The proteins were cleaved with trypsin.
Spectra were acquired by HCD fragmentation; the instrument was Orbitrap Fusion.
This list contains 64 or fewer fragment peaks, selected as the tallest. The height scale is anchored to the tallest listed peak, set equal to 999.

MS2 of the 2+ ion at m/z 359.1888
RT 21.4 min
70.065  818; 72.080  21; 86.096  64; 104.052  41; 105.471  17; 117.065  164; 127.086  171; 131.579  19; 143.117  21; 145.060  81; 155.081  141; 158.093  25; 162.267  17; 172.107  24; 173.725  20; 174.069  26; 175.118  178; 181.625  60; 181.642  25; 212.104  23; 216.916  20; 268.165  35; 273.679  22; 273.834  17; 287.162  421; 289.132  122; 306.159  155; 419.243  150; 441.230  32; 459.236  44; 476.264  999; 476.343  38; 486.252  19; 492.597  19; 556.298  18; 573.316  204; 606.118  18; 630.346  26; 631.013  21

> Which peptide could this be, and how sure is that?
SGPGIMR
Estimated confidence: 99%

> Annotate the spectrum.
mz,ion
70.07,imm. P
86.10,imm. L/I
104.05,imm. M
117.07,a2
127.09,int(GP-CO)
145.06,b2
155.08,int(GP)
158.09,y1-NH3
175.12,y1
212.10,int(GPG)
268.17,int(PGI)
287.16,y5++
289.13,y2-NH3
306.16,y2
419.24,y3
459.24,y4-NH3
476.26,y4
573.32,y5

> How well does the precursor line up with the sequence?
That is an error of -1.2 ppm, since the calculated m/z is 359.1892.

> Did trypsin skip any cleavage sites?
There are none.

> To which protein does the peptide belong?
Large ribosomal subunit protein uL15c (RPL15, P25873), residues 122 to 128.